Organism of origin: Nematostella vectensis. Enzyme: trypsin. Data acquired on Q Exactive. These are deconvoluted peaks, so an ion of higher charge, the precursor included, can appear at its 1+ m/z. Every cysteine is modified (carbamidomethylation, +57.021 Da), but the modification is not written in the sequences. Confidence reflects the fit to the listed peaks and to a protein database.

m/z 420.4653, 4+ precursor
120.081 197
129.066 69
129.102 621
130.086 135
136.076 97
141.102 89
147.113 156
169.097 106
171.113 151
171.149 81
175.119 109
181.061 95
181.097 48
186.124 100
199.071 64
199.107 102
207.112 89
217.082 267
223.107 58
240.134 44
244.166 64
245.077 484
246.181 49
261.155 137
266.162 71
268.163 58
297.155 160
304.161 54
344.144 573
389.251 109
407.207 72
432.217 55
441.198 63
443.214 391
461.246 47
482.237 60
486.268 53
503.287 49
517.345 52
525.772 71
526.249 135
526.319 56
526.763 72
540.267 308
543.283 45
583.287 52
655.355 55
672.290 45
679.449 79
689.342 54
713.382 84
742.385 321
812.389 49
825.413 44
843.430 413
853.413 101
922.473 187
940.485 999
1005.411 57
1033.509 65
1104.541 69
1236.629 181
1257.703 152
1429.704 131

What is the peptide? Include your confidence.
DEVVPAQPTSEHKGGK
Probability: 99%
Other candidates: n/a

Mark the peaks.
940.485 y9 | 129.102 y1-H2O | 344.144 b3 | 245.077 b2 | 843.430 y8 | 443.214 b4 | 742.385 y7 | 540.267 b5 | 217.082 a2 | 922.473 y9-H2O | 1236.629 y12 | 297.155 internal PAQ | 147.113 y1 | 171.113 internal PT-CO | 261.155 y3 | 130.086 y1-NH3 | 389.251 y4 | 169.097 internal PA | 199.107 internal PT | 186.124 y2-H2O | 141.102 internal PA-CO | 266.162 internal HK | 525.772 y10-H2O++ | 482.237 internal SEHK | 655.355 y6 | 181.097 internal PT-H2O

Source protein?
40S ribosomal protein S3 (NEMVEDRAFT_v1g158071, A7RFX1), residues 215 to 230.

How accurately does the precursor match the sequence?
The calculated m/z equals 420.4653; accordingly, the error equals -0.1 ppm.

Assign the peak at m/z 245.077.
You are looking at b2 at m/z 245.077, which corresponds to the first 2 residues (DE), charge 1+.